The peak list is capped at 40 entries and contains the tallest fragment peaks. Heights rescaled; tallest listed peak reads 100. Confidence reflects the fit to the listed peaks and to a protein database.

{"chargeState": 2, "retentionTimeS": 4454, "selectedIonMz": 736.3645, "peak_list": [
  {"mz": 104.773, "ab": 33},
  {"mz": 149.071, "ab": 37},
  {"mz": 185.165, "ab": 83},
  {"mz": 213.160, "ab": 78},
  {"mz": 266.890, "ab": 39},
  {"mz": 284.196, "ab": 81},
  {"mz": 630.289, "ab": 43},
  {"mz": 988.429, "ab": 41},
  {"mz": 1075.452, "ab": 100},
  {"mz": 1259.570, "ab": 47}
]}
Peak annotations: 1075.452 (y9), 185.165 (a2), 284.196 (b3), 213.160 (b2), 1259.570 (y11), 630.289 (y11^2+), 988.429 (y8)
Rank 1: VIALSC(+57.02)NDVESHK, probability 90%
Molecular formula: C61H102N18O22S
Calculated monoisotopic mass: 1470.7137 Da
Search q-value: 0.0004
Order not shown by the fragments: V1-I2, C6-K13

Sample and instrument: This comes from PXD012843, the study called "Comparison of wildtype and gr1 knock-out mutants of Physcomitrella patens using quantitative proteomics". In terms of species, the sample is from Physcomitrium patens. The study asks how loss of the plastid/mitochondrial glutathione reductase GR1 affects the moss proteome and redox balance. Wild-type background (redox sensor line) and gr1 knockout protonema were metabolically labelled with 15N and mixed, under low light or after 1 h of high light, with one label swap per light condition. The peptides result from digestion with trypsin. Recorded with HCD fragmentation (instrument: Q Exactive).